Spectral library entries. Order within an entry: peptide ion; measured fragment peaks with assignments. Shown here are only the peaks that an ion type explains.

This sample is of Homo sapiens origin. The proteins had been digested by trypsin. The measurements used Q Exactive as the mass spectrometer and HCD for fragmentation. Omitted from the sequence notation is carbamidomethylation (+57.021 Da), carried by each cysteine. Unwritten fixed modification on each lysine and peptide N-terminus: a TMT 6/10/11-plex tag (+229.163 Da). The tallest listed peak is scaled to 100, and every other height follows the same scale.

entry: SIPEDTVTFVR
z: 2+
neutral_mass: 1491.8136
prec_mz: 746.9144
m_z: [120.081, 158.092, 175.119, 199.108, 221.128, 227.102, 230.170, 249.123, 257.160, 274.187, 289.207, 317.202, 342.129, 402.291, 404.229, 412.275, 421.254, 430.286, 443.177, 505.279, 522.303, 542.245, 621.373, 643.294, 656.381, 722.420, 771.408, 820.423, 837.447, 854.444, 872.459, 971.521, 1054.560, 1055.565, 1063.541, 1072.571, 1176.617, 1219.635]
i: [18, 11, 43, 3, 2, 7, 93, 7, 10, 6, 25, 100, 24, 46, 8, 10, 6, 57, 11, 3, 6, 6, 6, 3, 12, 59, 26, 3, 12, 6, 19, 5, 8, 8, 66, 8, 3, 3]
label: ["imm F", "y1-NH3", "y1", "int PE-CO", "int TF-CO", "int PE", "tag ion", "int TF", "y2-NH3", "y2", "a1", "b1", "int PED", "a2", "y3-NH3", "b2-H2O", "y3", "b2", "int PEDT", "y4-NH3", "y4", "int PEDTV", "y5", "int PEDTVT", "b4", "y6", "b5", "y7-NH3", "y7", "b6-H2O", "b6", "b7", "b8-H2O", "b8-H2O M+1", "y9", "b8", "y10", "b9"]
How sure: 99%